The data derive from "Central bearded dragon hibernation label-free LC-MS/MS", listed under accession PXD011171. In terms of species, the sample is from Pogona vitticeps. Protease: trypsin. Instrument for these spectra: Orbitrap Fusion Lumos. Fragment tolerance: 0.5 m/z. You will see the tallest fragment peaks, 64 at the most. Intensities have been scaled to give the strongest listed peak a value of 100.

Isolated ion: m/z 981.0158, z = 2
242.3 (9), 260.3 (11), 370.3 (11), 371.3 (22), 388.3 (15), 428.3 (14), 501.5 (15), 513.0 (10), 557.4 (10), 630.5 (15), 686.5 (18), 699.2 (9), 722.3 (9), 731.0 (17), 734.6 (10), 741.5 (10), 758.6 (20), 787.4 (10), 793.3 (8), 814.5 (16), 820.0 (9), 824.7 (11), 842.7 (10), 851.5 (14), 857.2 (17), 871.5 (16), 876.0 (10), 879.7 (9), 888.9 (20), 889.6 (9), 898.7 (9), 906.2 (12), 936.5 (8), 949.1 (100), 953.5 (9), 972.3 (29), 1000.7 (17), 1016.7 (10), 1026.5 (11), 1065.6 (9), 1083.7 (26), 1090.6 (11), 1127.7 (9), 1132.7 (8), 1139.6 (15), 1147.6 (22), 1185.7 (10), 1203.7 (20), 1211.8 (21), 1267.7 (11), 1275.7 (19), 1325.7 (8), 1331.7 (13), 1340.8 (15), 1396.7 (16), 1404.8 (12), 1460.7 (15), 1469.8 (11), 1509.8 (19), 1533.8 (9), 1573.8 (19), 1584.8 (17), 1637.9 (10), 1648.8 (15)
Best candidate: ALKDEEKM[+15.9949]EIQEIQLK
P(correct): 50%
Could also be: ALKDEEKM[+15.9949]ELQEIQLK 50%
Peak identities (top candidate):
* 972.3 = parent-H2O^2+
* 371.3 = y3-NH3
* 1147.6 = y9
* 1203.7 = b10
* 758.6 = y6
* 1573.8 = b13
* 1275.7 = y10
* 686.5 = b6
* 1000.7 = y8
* 871.5 = y7
* 814.5 = b7
* 630.5 = y5
* 501.5 = y4
* 1648.8 = y13
* 1460.7 = b12
* 388.3 = y3
* 851.5 = b14^2+
* 428.3 = b4
* 1331.7 = b11
* 1404.8 = y11
* 1090.6 = b9
* 260.3 = y2
* 370.3 = y3-H2O
* 557.4 = b5
* 741.5 = y6-NH3
* 787.4 = b13^2+
* 1185.7 = b10-H2O
* 242.3 = y2-H2O
* 1533.8 = y12